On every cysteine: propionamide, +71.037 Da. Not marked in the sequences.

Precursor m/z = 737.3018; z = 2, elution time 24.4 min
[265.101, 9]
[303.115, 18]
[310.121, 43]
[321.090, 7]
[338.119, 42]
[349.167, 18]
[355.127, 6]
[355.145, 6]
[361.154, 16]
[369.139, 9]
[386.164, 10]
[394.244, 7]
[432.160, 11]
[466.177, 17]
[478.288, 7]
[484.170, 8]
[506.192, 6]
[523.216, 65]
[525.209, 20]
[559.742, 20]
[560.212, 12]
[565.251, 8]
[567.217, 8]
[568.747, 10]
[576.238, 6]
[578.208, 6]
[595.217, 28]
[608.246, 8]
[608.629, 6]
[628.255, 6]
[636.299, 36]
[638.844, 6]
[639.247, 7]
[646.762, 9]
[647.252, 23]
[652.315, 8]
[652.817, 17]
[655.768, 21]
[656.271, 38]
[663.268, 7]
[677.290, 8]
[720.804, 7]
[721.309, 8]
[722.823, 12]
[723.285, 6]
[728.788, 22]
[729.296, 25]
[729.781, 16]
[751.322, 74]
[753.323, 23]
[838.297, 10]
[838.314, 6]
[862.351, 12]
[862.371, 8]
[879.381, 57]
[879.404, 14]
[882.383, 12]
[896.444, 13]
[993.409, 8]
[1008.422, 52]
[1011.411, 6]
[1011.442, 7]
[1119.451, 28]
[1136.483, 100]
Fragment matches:
349.167,y2
523.216,y3
636.299,y4
751.322,y5
879.381,y6
1008.422,y7
1136.483,y8
568.747,y8++
655.768,y9++
338.119,b2
466.177,b3
595.217,b4
723.285,b5
838.297,b6
506.192,y3-NH3
862.351,y6-NH3
1119.451,y8-NH3
559.742,y8-H2O++
646.762,y9-H2O++
647.252,y9-NH3++
310.121,a2
728.788,prec-NH3++
303.115,internal CQ
560.212,internal CQEQ
Peptide call: YCQEQDLCCR
Reliability: high, 99%
Mods: only the fixed ones | Theoretical neutral mass: 1472.5847 Da | Mass error: +3.0 ppm | Bond coverage: 8 of 9 | Source protein: Tubulointerstitial nephritis antigen-like (TINAGL1, Q9GZM7) | Taxon: Homo sapiens | Order not shown by the fragments: C9-R10

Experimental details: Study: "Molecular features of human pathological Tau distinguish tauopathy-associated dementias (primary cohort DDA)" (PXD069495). Organism: Homo sapiens. Recorded for this sample: material: cerebral cortex; clinical group: chronic traumatic encephalopathy; extract: sarkosyl-insoluble fraction. The protein sample was treated with trypsin for digestion. Instrument of acquisition: timsTOF Pro.